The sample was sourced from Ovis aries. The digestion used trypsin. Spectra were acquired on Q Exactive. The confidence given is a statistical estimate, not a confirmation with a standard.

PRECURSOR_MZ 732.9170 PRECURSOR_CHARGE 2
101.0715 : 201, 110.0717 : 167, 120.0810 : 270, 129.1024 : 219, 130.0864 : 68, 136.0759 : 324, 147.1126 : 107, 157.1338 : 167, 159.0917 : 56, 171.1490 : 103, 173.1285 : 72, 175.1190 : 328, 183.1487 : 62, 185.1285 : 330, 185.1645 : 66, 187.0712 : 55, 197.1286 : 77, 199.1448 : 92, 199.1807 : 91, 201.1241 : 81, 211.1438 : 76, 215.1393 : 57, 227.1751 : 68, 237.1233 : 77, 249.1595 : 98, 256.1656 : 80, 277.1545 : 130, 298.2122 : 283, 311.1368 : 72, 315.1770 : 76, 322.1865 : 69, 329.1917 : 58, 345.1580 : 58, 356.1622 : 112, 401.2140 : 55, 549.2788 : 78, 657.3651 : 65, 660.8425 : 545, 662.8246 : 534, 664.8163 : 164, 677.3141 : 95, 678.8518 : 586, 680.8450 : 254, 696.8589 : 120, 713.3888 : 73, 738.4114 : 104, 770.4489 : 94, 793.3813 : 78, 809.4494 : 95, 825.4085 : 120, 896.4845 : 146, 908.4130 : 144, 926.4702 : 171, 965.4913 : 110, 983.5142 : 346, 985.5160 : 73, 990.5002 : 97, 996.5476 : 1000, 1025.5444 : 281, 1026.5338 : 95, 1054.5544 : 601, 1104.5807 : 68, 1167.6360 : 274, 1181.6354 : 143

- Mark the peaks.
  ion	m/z
y1+	175.1190
y6+	738.4114
y7+	809.4494
y8+	896.4845
y9+	983.5142
y10+	1054.5544
y11+	1167.6360
b2+	185.1285
b3+	298.2122
a2+	157.1338
imm Y	136.0759

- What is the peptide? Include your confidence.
  ALLLASSATVYSIR (confidence 0.90)

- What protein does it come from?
  hyaluronoglucosaminidase (JEQ12_007791, A0A836CWL7), residues 81 to 94 (other genes whose proteins hold it: 1).

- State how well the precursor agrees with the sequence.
  The m/z should be 732.9247 in theory, so the error is -10.5 ppm.

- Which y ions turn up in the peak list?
  y1, y6, y7, y8, y9, y10 and y11.